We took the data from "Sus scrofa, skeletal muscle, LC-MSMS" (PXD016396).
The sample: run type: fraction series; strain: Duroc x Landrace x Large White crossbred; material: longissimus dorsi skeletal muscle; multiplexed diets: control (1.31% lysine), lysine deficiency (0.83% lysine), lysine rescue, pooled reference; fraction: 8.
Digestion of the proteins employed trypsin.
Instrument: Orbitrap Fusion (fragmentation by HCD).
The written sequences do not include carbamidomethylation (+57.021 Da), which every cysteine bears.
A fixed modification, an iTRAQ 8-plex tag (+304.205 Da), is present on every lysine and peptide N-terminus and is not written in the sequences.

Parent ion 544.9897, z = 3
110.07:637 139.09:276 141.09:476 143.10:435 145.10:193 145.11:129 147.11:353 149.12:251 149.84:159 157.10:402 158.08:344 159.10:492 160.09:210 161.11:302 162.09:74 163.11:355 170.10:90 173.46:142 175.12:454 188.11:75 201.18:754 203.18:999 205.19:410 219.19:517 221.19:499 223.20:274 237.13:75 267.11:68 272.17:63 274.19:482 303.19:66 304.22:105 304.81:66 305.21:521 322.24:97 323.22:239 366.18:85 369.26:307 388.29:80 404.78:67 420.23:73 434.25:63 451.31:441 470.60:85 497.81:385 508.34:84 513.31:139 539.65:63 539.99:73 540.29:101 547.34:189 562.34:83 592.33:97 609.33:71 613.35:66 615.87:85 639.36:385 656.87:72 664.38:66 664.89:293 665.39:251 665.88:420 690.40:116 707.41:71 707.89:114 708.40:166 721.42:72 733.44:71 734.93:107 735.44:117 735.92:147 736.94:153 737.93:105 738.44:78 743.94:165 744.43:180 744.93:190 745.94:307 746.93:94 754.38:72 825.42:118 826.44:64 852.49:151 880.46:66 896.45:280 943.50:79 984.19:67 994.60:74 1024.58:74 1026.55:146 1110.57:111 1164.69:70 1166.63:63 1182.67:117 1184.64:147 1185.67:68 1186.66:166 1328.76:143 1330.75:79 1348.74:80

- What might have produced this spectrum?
  KAADVHEVR
ID confidence: 0.99

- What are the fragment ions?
  imm. H (110.07), y1 (175.12), y2 (274.19), b1^2 (369.26), b2^2 (404.78), b4^2 (497.81), y4 (540.29), b5^2 (547.34), b6^2 (615.87), y5 (639.36), b8-NH3^2 (721.42), y6 (754.38), y7 (825.42), y8 (896.45), b4 (994.60)

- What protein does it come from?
  Pyruvate kinase (PKM, A0A0B8S031), residues 247 to 255.

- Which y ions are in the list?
  y1, y2, y4, y5, y6, y7 and y8.

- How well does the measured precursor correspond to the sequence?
  Referenced to the computed m/z of 544.9929, the error is -5.9 ppm.

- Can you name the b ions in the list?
  b1, b2, b4, b5 and b6.